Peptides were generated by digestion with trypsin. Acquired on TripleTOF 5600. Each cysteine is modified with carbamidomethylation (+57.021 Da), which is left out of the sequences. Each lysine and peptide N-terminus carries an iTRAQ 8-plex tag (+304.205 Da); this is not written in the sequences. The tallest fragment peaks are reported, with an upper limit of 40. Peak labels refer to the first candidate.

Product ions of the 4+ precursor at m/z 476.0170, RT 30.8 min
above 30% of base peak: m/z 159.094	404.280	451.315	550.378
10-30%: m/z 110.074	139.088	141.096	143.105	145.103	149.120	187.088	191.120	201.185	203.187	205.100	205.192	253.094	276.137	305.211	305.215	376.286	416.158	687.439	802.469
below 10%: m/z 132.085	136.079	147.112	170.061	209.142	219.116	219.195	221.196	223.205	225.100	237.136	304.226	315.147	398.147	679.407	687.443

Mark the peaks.
451.315 = y1 | 550.378 = y2 | 687.443 = y3 | 802.469 = y4 | 404.280 = b1 | 679.407 = b4 | 376.286 = a1 | 225.100 = internal DH-CO | 237.136 = internal HV | 253.094 = internal DH | 416.158 = internal YDH | 159.094 = W immonium | 305.211 = intact tag

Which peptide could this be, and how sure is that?
1. VAFGAWYDHVK [very strong, 99%]